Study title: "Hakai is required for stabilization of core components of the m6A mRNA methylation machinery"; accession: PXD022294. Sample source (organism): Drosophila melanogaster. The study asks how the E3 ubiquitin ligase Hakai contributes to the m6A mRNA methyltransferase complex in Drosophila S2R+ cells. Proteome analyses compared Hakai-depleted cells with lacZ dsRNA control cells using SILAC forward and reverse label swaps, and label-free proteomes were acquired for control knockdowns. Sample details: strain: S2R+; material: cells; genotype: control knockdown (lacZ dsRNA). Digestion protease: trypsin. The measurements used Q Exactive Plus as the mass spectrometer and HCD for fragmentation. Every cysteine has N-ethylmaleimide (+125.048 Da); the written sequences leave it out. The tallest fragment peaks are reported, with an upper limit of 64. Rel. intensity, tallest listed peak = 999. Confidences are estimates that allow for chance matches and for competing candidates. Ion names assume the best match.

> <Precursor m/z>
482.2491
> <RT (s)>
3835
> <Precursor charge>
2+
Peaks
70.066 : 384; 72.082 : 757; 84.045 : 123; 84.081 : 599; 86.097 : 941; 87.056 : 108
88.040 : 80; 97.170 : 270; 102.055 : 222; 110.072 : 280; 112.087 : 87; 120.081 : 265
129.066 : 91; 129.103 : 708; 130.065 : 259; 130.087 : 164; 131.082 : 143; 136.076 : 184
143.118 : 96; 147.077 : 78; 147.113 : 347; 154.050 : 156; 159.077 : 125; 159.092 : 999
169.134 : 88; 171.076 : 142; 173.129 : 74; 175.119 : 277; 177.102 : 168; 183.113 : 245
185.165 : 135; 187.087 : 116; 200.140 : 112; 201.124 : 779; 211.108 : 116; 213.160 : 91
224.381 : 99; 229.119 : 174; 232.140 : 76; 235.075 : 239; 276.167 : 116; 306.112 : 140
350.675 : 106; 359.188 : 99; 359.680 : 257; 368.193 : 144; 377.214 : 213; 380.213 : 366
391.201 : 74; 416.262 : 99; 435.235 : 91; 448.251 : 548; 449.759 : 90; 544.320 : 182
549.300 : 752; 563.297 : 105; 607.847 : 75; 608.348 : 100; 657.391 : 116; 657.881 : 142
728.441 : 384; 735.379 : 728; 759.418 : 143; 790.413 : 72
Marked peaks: 72.082 Imm-V, 84.045 Imm-E-H2O, 102.055 a1, 112.087 Imm-R-NH3, 159.092 Imm-W, 175.119 y1, 201.124 a2, 211.108 b2-H2O, 229.119 b2, 276.167 y2, 359.188 y6-H2O^2, 359.680 y6-NH3^2, 368.193 y6^2, 377.214 y3, 448.251 y4, 549.300 y5, 735.379 y6
Peptide: EVWTATTR (very high, 99%)
PTMs: none | Error: +1.6 ppm | Backbone bonds with an ion: 6 of 7 | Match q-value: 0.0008 | Protein's organism: Drosophila melanogaster